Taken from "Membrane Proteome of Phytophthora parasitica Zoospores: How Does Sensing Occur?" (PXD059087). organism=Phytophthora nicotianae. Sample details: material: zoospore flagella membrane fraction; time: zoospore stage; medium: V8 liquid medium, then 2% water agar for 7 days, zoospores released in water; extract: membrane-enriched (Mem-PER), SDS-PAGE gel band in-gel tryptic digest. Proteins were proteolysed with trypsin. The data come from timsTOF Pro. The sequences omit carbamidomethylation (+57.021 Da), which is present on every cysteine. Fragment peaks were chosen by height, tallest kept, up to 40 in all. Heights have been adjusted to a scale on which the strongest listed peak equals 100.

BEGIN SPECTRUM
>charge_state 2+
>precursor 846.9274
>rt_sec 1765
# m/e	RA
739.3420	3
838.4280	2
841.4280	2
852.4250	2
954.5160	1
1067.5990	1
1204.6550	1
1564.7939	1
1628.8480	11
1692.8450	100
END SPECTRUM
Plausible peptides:
#1 GAGTSDHLLYSVLM(ox)GR: 0.90
Formula: C72H117N21O24S
Precursor mass error: +6.0 ppm
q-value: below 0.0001
Stretches of unproven order: G1-A2, G3-D6, Y10-R16
Peak annotations: b8+ at 739.3420, y7+ at 841.4280, b9+ at 852.4250, y8+ at 954.5160, y9+ at 1067.5990, y10+ at 1204.6550, y14+ at 1564.7939, precursor+ at 1692.8450